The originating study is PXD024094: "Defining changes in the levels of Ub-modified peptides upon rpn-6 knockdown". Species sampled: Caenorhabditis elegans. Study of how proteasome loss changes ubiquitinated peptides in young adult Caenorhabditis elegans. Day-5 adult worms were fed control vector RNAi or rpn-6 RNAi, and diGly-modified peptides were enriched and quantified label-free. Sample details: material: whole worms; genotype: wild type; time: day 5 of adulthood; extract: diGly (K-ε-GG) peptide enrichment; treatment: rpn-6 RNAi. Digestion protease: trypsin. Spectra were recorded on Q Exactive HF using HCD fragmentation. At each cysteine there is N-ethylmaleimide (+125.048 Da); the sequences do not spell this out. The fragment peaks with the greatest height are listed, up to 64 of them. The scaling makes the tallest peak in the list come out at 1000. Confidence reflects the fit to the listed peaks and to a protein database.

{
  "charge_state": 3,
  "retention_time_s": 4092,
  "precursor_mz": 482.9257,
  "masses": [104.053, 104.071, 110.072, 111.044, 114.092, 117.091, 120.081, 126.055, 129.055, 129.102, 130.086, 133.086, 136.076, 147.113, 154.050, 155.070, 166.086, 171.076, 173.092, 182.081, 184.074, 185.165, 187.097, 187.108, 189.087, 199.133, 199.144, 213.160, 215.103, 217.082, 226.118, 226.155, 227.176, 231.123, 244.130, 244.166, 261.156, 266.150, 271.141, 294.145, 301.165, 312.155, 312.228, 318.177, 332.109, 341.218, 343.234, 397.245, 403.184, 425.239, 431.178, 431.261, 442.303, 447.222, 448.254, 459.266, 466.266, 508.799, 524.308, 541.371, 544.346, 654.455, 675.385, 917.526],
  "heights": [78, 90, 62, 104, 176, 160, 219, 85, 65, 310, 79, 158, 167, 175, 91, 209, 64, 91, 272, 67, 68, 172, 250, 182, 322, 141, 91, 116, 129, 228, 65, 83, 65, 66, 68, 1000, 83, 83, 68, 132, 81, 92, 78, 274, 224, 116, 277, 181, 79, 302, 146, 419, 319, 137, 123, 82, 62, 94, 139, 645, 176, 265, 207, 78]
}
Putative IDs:
1. SEDVVK(gg)MILGNK [0.99]
Elemental formula: C61H107N17O21S
Calculated mass: 1445.7548 Da
Error: +0.3 ppm
Matched intensity: 29%
Cleavages seen: 10 of 11
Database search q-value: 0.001
Stretches of unproven order: S1-E2
Marked peaks: 147.113 y1; 261.156 y2; 318.177 y3; 431.261 y4; 544.346 y5; 675.385 y6; 917.526 y7; 459.266 y7++; 508.799 y8++; 217.082 b2; 332.109 b3; 431.178 b4; 129.102 y1-H2O; 130.086 y1-NH3; 244.130 y2-NH3; 189.087 a2; 403.184 a4; 104.053 imm(M)